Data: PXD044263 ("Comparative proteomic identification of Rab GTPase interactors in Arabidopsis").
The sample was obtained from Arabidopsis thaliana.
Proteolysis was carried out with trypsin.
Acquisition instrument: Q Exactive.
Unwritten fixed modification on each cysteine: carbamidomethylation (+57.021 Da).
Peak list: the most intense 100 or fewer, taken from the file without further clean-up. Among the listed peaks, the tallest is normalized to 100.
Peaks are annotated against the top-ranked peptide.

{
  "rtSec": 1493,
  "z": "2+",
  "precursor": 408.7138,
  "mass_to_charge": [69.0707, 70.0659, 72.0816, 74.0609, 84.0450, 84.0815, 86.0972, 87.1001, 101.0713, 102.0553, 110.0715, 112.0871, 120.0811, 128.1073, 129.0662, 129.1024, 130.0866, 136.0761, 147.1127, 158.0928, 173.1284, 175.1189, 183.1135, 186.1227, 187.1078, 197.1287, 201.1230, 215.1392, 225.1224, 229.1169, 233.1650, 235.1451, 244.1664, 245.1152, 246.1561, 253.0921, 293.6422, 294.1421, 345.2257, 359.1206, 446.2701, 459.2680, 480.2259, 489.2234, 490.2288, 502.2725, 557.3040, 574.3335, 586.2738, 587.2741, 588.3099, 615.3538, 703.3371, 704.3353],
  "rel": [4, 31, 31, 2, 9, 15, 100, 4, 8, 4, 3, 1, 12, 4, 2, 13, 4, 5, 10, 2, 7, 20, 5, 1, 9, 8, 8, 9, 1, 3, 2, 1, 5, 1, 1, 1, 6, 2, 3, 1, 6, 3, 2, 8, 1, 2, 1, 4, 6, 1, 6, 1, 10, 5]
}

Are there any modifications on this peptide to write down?
Nope.

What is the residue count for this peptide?
7 residues in total.

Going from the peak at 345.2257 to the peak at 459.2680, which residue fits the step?
That is a gap of 114.0423, so it matches asparagine (N) (residue mass 114.0429).

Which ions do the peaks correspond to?
imm. V (72.0816) | imm. E-H2O (84.0450) | imm. L/I (86.0972) | imm. L/I M+1 (87.1001) | imm. E (102.0553) | imm. R-NH3 (112.0871) | y1-NH3 (158.0928) | y1 (175.1189) | a2 (201.1230) | b2 (229.1169) | y2 (246.1561) | y3 (345.2257) | internal DEN (359.1206) | y4 (459.2680) | y5 (588.3099) | y6 (703.3371) | y6 M+1 (704.3353)

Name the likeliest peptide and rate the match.
IDENVAR
Match confidence: 99%

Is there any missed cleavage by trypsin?
No missed cleavages.

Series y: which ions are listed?
y1, y2, y3, y4, y5 and y6.

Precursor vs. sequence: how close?
The expected m/z is 408.7141, making the error -0.8 ppm.